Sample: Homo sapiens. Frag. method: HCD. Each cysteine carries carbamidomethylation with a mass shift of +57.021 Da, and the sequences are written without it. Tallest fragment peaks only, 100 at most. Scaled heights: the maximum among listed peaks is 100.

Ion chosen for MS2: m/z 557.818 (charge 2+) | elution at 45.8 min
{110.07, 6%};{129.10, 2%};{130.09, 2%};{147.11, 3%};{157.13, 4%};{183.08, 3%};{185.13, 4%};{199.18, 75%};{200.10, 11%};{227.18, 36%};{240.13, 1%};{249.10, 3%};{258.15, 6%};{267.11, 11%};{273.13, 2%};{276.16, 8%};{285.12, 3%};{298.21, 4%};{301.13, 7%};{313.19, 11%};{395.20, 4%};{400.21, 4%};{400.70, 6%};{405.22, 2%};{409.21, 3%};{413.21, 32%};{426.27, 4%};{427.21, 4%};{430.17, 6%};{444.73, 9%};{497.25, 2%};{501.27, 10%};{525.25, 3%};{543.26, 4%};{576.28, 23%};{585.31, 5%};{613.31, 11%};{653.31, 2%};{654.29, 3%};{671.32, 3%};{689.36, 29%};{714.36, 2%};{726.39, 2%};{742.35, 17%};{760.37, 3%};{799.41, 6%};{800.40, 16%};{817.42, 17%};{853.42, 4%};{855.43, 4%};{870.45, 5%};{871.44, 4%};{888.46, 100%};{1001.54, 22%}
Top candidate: ILAQLYHEK
Chance of being right: 0.99
Modifications: none
Elemental formula: C52H83N13O14
Bond coverage: 8 of 8
Protein's organism: Homo sapiens
Precursor neutral mass: 1113.621 Da
Peak labels: 110.07 (immonium H), 129.10 (y1-H2O), 130.09 (y1-NH3), 147.11 (y1), 157.13 (internal LA-CO), 185.13 (internal LA), 199.18 (a2), 200.10 (internal AQ), 227.18 (b2), 249.10 (internal HE-H2O), 258.15 (y2-H2O), 267.11 (internal HE), 273.13 (internal YH-CO), 276.16 (y2), 298.21 (b3), 301.13 (internal YH), 313.19 (internal LAQ), 395.20 (y3-H2O), 400.21 (y6-H2O++), 400.70 (y6-NH3++), 409.21 (y6++), 413.21 (y3), 426.27 (b4), 430.17 (internal YHE), 444.73 (y7++), 501.27 (y8++), 543.26 (internal LYHE), 576.28 (y4), 689.36 (y5), 799.41 (y6-H2O), 800.40 (y6-NH3), 817.42 (y6), 870.45 (y7-H2O), 871.44 (y7-NH3), 888.46 (y7), 1001.54 (y8)